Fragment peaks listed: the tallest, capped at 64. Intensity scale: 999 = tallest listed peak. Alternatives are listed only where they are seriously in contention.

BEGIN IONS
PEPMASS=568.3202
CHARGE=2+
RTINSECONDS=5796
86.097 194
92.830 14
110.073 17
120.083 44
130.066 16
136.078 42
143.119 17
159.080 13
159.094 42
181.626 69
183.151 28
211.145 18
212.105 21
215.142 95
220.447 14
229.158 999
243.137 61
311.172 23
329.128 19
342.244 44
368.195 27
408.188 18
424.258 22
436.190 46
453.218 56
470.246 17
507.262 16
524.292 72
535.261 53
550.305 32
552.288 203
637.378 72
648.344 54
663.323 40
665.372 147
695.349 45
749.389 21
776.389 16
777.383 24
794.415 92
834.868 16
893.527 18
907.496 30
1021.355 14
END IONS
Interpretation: LEPSGPNVLPL
Confidence: likely, 70%
Annotated peaks: 229.158: y(2) | 552.288: int(PSGPNV) | 86.097: immonium L/I | 215.142: a(2) | 794.415: b(8) | 243.137: b(2) | 453.218: int(PSGPN) | 695.349: b(7) | 342.244: y(3) | 907.496: b(9) | 777.383: b(8)-NH3 | 424.258: int(PNVL) | 212.105: int(PN) | 211.145: y(2)-H2O | 893.527: y(9)

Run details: The sample comes from Arabidopsis thaliana. Conditions of this sample: genotype: DCS2 overexpression (YFP tag); treatment: immunoprecipitation bait DCS2 (YFP tag). Protein cleavage by trypsin. Instrument used: Orbitrap Fusion. Fragmentation used: HCD.